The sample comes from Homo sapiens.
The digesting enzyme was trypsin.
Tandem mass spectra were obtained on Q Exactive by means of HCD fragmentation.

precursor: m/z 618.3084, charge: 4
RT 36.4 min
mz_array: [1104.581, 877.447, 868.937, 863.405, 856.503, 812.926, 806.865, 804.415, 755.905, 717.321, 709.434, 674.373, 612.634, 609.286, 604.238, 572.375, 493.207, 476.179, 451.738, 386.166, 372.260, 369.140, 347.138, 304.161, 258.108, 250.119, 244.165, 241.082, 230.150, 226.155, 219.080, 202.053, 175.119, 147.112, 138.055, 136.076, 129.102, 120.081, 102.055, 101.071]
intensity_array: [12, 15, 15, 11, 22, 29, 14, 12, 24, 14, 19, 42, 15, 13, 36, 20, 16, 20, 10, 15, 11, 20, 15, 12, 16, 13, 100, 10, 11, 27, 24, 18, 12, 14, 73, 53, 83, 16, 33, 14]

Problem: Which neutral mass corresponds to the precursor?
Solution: Result 2469.204 Da; calc: (m/z − 1.00728) × 4.

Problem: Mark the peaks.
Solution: 147.112 [y1 +K], 244.165 [y2 +P], 372.260 [y3 +K], 572.375 [y5 +SL], 709.434 [y6 +H], 856.503 [y7 +F], 674.373 [y11^2+], 755.905 [y12^2+ +Y], 812.926 [y13^2+ +N], 877.447 [y14^2+ +E], 219.080 [b2 +AM[+15.9949]], 347.138 [b3 +Q], 476.179 [b4 +E], 604.238 [b5 +Q], 717.321 [b6 +L], 129.102 [y1-H2O], 226.155 [y2-H2O], 804.415 [y13-NH3^2+], 868.937 [y14-NH3^2+], 230.150 [int. TK], 258.108 [int. QE], 386.166 [int. QEQ], 101.071 [Imm-Q], 102.055 [Imm-E], 120.081 [Imm-F], 136.076 [Imm-Y]

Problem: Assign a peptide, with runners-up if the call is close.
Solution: AM[+15.9949]QEQLENYDFTKFHSLKPK (near certain, 99%)

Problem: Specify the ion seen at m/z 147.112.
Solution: m/z 147.112: y1, the last residue (K), charge 1+.